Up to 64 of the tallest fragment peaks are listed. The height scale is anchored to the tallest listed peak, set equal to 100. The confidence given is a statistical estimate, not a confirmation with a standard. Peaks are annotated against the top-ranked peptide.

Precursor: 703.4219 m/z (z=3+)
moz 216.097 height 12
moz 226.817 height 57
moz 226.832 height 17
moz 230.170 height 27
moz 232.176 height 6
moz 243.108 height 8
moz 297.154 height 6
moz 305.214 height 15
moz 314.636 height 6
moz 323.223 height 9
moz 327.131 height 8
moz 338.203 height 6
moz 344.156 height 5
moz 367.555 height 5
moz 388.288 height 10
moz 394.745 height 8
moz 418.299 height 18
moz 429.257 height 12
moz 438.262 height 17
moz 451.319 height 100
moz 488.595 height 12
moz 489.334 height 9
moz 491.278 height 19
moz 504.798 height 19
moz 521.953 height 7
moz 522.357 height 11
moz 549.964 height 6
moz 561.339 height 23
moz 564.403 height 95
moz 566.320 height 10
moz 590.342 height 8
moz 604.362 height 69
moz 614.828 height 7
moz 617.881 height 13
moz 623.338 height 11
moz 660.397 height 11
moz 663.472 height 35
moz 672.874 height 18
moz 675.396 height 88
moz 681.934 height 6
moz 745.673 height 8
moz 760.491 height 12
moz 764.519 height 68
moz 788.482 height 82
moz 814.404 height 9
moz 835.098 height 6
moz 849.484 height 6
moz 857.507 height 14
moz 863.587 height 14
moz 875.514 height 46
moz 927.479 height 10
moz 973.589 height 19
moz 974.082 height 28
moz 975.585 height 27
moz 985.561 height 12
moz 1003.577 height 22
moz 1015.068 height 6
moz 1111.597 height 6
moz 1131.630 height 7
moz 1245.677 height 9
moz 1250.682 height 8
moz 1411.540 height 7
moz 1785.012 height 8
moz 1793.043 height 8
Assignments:
451.319: y1+ +K(+304.21)
564.403: y2+ +I
663.472: y3+ +V
764.519: y4+ +T
863.587: y5+ +V
418.299: b1+ +(+304.21)-L
489.334: b2+ +A
604.362: b3+ +D
675.396: b4+ +A
788.482: b5+ +L
875.514: b6+ +S
1003.577: b7+ +Q
1131.630: b8+ +Q
1245.677: b9+ +N
857.507: b6-H2O+
985.561: b7-H2O+
760.491: a5+
216.097: internal SQ
243.108: internal QN
344.156: internal SQQ
305.214: tag ion
Suggested sequence: (+304.21)-LADALSQQNVTVIK(+304.21)
Match probability: 0.99
Could also be: none found
PTMs: a TMTpro tag on the N-terminus and a TMTpro tag on K14; Chemical formula: C81[13C]14H164N20[15N]4O28; Precursor mass error: -2.8 ppm; Cleavages seen: 13 of 13; Observed mass: 2107.244 Da

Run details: Digestion: trypsin. Instrument of acquisition: Orbitrap Fusion Lumos.